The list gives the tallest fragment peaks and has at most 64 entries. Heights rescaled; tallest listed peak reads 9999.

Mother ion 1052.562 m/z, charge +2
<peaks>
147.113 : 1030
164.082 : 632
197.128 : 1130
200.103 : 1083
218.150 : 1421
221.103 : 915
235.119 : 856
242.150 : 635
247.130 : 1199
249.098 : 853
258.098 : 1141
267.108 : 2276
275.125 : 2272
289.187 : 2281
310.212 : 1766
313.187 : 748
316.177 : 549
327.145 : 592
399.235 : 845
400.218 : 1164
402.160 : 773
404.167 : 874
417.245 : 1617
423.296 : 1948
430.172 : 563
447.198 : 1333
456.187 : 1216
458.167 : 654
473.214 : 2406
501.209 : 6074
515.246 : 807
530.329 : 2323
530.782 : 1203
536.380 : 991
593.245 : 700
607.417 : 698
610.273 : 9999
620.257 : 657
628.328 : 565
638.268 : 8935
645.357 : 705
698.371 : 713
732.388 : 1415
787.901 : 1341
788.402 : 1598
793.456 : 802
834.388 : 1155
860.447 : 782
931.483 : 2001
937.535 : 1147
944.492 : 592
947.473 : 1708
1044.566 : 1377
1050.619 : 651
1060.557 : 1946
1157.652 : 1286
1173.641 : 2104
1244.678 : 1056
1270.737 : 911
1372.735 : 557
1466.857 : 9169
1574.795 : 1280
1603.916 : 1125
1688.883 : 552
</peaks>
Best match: AYEHHPVILIAQSDIQAAK
P(correct): 0.99
Modifications: none
Elemental formula: C95H150N26O28
Theoretical neutral mass: 2103.1113 Da
Cleavages seen: 14 of 18
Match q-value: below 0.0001
Protein match: Outer membrane efflux protein (VSAL_II0019, B6EQ11)
Species: Aliivibrio salmonicida
Neutral mass: 2103.109 Da
Order not shown by the fragments: A1-H4, P6-V7
Fragment assignments:
y1	147.113
int. PV	197.128
int. AQ	200.103
y2	218.150
int. HP	235.119
int. IQ	242.150
int. HH-CO	247.130
int. EH-H2O	249.098
int. EH	267.108
int. HH	275.125
y3	289.187
int. PVI	310.212
int. IAQ	313.187
y4-H2O	399.235
y4-NH3	400.218
int. AQSD	402.160
int. EHH	404.167
y4	417.245
int. PVIL	423.296
int. YEH	430.172
a4	473.214
b4	501.209
y5	530.329
b9^2	530.782
int. PVILI	536.380
int. PVILIA	607.417
a5	610.273
b5-H2O	620.257
y6-NH3	628.328
b5	638.268
y6	645.357
y7	732.388
b14^2	787.901
b14^2 M+1	788.402
y15-H2O^2	793.456
b7	834.388
y8	860.447
y9	931.483
b8	947.473
y10	1044.566
b9	1060.557
y11	1157.652
b10	1173.641
b11	1244.678
y12	1270.737
b12	1372.735
y14	1466.857
b14	1574.795
y15	1603.916

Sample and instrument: Origin (species): Aliivibrio salmonicida LFI1238. Sample conditions: strain: LFI1238; medium: minimal medium with 1% beta-chitin as sole carbon source; time: mid-exponential phase. Enzymatic digestion was performed using trypsin. Fragmentation by HCD; spectra measured on Q Exactive.